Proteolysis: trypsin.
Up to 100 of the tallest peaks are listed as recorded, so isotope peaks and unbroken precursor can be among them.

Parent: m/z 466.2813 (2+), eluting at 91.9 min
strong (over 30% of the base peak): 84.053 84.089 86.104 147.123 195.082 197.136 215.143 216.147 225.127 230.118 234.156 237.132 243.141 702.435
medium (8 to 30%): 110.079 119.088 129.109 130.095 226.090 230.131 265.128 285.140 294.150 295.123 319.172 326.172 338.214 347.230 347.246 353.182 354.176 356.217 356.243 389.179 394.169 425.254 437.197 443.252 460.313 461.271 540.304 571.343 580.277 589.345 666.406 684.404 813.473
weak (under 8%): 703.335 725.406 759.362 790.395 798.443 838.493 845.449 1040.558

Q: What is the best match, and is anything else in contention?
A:
  TQIELLSK, 95%

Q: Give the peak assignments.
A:
347.230	y3
460.313	y4
589.345	y5
702.435	y6
230.118	b2
571.343	y5-H2O
813.473	y7-NH3
326.172	b3-NH3